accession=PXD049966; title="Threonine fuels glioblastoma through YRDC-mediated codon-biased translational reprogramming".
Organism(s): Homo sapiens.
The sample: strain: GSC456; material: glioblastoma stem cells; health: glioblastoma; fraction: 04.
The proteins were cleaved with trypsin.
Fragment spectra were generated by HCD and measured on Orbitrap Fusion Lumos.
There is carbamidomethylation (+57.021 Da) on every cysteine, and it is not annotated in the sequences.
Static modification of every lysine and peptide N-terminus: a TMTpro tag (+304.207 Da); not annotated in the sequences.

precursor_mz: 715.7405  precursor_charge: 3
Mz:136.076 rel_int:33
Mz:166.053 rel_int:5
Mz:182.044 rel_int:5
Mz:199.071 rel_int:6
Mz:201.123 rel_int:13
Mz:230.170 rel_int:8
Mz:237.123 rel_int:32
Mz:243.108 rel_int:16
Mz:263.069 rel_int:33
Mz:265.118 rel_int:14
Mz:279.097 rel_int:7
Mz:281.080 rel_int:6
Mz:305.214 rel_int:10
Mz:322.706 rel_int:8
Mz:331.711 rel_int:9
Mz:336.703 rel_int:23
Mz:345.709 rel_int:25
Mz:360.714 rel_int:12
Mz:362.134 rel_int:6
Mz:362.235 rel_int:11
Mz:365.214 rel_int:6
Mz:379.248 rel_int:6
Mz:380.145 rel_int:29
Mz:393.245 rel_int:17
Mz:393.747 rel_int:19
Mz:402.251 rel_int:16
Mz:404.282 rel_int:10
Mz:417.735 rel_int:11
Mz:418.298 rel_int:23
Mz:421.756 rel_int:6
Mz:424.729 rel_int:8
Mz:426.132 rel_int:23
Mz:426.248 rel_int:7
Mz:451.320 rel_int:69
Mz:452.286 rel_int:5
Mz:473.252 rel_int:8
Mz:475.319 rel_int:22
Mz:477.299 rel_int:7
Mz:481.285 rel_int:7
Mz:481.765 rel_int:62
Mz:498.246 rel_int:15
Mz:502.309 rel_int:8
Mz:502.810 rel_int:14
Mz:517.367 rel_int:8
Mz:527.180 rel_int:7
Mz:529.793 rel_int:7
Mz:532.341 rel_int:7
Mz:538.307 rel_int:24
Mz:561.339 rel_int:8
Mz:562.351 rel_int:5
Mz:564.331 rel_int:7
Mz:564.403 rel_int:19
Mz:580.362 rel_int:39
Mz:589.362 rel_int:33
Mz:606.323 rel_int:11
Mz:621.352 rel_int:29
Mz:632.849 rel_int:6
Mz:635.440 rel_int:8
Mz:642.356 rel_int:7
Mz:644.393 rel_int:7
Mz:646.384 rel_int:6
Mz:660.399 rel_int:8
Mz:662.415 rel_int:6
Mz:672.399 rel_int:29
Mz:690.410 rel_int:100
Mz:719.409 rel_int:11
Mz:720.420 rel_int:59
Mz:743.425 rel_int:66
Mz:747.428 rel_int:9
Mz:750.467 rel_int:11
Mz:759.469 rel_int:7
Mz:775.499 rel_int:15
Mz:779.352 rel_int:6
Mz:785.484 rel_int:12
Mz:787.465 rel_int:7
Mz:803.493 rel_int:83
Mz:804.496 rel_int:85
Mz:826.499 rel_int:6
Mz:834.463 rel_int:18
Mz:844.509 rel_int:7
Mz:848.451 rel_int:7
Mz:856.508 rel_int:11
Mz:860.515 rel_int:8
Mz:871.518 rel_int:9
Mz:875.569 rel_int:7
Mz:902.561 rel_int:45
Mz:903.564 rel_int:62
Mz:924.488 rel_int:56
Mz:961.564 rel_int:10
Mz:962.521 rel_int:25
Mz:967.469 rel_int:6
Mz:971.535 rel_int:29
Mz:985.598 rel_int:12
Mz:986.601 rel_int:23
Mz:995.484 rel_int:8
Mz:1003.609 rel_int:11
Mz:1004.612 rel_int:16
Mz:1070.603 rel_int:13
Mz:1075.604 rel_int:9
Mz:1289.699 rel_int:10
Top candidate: TASGVNQLVDIYEK, probability 99%
Formula: C83[13C]14H159N19[15N]4O30; Theoretical neutral mass: 2144.1974 Da; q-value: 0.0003; Residues whose order the peaks leave open: T1-A2
Fragment assignments: immonium Y = 136.076, tag ion = 305.214, y1 = 451.320, b2 = 477.299, y2-H2O = 562.351, b3 = 564.331, y2 = 580.362, b4 = 621.352, b5 = 720.420, y3 = 743.425, b6 = 834.463, y4 = 856.508, b7 = 962.521, y5 = 971.535, y6 = 1070.603, b8 = 1075.604, b10 = 1289.699